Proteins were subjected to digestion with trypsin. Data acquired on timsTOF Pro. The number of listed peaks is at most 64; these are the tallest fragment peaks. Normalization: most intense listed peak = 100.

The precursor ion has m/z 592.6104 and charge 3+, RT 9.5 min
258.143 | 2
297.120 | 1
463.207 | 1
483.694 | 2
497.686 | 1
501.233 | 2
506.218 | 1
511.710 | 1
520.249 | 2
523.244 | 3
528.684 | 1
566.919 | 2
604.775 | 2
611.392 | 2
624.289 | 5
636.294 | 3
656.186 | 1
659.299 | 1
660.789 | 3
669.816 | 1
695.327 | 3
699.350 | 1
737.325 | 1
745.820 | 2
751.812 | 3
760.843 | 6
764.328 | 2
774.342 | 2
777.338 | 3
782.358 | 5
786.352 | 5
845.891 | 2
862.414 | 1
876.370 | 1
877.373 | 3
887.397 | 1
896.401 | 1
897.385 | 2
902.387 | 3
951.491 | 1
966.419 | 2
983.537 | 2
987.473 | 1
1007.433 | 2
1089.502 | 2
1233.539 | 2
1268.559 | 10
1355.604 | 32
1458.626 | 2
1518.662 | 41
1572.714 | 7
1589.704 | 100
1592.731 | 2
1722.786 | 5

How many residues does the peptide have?
Residue count: 18.

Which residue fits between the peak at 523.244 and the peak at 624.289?
A residue mass of 101.048, that of threonine (T), matches the observed gap of 101.045.

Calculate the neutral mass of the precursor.
1774.809 Da, calculated as (m/z − 1.00728) × 3.

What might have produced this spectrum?
SVAYSGSRADSATSSSSR
Estimated probability: 99%

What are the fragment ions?
258.143: b3
506.218: y5-NH3
523.244: y5
624.289: y6
695.327: y7
782.358: y8
786.352: y16-H2O^2
897.385: y9
1355.604: y14
1518.662: y15
1589.704: y16

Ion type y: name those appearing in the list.
y5, y6, y7, y8, y9, y14, y15 and y16.